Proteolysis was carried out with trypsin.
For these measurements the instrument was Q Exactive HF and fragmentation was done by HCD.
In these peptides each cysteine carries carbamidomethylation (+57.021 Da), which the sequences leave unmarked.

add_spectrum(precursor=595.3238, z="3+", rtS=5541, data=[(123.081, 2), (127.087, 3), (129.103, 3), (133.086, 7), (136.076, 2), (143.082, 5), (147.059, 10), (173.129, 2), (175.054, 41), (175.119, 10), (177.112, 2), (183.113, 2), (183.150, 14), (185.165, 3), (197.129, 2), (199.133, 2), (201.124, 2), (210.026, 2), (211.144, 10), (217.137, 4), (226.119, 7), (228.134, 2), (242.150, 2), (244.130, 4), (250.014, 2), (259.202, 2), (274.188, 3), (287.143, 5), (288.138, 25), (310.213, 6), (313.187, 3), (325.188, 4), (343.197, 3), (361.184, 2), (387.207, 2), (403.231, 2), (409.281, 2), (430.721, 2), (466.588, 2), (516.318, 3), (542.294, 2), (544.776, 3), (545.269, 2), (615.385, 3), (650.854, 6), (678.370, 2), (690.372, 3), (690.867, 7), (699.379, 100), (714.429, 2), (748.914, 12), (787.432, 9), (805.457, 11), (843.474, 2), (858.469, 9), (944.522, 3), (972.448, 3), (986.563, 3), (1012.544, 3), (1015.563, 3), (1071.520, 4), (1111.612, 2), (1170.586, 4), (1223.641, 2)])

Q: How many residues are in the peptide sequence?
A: Peptide length = 15 residues.

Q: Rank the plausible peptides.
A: [Carbamyl]-MLVPIVVEQTNRGER
Assignment confidence: 90%

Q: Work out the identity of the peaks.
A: [(699.379, "y12²⁺"), (175.054, "b1"), (288.138, "b2"), (183.150, "PI-CO internal"), (748.914, "y13²⁺"), (805.457, "y14²⁺"), (147.059, "a1"), (211.144, "PI internal"), (175.119, "y1"), (690.867, "y12-NH3²⁺"), (650.854, "y11²⁺"), (310.213, "LVP internal"), (1170.586, "y10-NH3"), (1071.520, "y9-NH3"), (544.776, "y9²⁺"), (972.448, "y8-NH3"), (690.372, "y12-H2O²⁺"), (466.588, "y12³⁺"), (361.184, "y3"), (409.281, "VPIV internal"), (197.129, "VP internal"), (387.207, "b3"), (430.721, "y7²⁺")]